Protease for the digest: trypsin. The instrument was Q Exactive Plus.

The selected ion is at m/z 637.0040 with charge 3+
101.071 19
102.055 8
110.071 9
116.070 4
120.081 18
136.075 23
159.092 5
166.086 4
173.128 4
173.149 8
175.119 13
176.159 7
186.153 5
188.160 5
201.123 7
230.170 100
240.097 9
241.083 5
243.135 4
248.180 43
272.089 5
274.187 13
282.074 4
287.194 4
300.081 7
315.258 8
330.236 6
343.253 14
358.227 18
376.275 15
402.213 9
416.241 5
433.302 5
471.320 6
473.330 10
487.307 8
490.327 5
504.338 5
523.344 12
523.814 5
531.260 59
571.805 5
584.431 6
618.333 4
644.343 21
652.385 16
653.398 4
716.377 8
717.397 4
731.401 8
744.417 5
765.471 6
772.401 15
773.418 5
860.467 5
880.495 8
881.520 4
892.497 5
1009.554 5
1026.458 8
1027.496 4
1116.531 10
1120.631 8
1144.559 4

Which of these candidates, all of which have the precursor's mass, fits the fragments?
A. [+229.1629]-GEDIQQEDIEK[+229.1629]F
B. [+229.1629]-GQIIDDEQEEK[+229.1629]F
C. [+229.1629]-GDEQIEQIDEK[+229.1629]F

A
The counts of b and y ions that match are 11 for A, 4 for B and 8 for C.

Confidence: secure, 99%
Peak labels:
y1 +F 166.086
y2 +K[+229.1629] 523.344
y3 +E 652.385
y4 +I 765.471
y5 +D 880.495
y6 +E 1009.554
b1 +[+229.1629]-G 287.194
b2 +E 416.241
b3 +D 531.260
b4 +I 644.343
b5 +Q 772.401
imm. Q 101.071
imm. E 102.055
imm. F 120.081
tag ion 230.170